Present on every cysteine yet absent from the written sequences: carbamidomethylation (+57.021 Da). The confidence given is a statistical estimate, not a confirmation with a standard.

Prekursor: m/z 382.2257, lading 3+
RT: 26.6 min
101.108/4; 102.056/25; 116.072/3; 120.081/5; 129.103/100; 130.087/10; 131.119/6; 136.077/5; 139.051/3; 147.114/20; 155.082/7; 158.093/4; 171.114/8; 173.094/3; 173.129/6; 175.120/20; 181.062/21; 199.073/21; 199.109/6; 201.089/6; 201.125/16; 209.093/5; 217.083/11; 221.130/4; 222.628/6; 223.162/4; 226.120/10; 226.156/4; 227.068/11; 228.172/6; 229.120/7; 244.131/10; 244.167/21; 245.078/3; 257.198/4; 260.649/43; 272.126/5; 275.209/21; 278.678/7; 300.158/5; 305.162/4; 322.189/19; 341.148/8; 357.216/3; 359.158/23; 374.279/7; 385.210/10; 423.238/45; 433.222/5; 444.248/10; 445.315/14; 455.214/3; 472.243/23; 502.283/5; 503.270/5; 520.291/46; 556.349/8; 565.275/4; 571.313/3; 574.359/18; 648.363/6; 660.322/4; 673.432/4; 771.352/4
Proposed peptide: DKDIVEAVKK
Conf.: confident, 99%
Modified residues: none
Molecular formula: C50H89N13O17
Calculated mass: 1143.6499 Da
Precursor mass error: +4.7 ppm
Matched intensity: 45%
Bonds covered: 8 of 9
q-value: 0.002
Measured neutral mass: 1143.655 Da
Order not fixed by the main ion series: D1-K2
Peak assignments: 147.114 [y1+] | 275.209 [y2+] | 374.279 [y3+] | 445.315 [y4+] | 223.162 [y4++] | 574.359 [y5+] | 673.432 [y6+] | 244.131 [b2+] | 359.158 [b3+] | 472.243 [b4+] | 571.313 [b5+] | 129.103 [y1-H2O+] | 130.087 [y1-NH3+] | 257.198 [y2-H2O+] | 556.349 [y5-H2O+] | 278.678 [y5-H2O++] | 226.120 [b2-H2O+] | 341.148 [b3-H2O+] | 455.214 [b4-NH3+] | 444.248 [a4+] | 300.158 [int. VEA] | 357.216 [int. KDI] | 101.108 [immonium K] | 102.056 [immonium E]

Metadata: The origin of the sample is Candida albicans. Conditions of this sample: material: isolated mitochondria; extract: FASP trypsin digest. Peptides were generated by digestion with trypsin. The instrument was LTQ Orbitrap Elite, and the fragmentation method was HCD.